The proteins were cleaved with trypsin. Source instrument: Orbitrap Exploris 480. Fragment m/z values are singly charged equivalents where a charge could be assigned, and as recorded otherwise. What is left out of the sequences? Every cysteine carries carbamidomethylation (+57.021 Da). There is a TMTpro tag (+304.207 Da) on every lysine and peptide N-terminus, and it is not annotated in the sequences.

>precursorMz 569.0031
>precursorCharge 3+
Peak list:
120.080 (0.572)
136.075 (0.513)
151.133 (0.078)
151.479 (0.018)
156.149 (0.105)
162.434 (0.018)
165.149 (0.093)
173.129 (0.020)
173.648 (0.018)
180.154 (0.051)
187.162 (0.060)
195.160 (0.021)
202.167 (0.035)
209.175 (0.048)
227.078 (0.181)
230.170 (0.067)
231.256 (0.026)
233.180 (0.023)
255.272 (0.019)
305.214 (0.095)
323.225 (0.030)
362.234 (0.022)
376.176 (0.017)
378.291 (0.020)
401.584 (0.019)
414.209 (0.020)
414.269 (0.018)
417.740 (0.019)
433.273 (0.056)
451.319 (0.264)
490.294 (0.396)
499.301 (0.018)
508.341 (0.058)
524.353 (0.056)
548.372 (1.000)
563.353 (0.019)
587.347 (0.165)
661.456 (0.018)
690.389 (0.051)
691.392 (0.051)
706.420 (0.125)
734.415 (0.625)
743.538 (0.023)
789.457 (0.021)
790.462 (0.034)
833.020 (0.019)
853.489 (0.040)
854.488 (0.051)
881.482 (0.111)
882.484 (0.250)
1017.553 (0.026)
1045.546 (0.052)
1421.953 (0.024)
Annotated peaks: 451.319 (y(1) +K), 548.372 (y(2) +P), 661.456 (y(3) +L), 362.234 (b(1) +G), 433.273 (b(2) +A), 490.294 (b(3) +G), 587.347 (b(4) +P), 734.415 (b(5) +F), 881.482 (b(6) +F), 706.420 (a(5)), 853.489 (a(6)), 120.080 (imm F), 136.075 (imm Y), 305.214 (intact tag)
Candidate sequences:
1) GAGPFFYLPK (near certain)
PTMs: only the fixed ones
Error: -1.3 ppm
Explained intensity: 69%
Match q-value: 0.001
Measured neutral mass: 1703.987 Da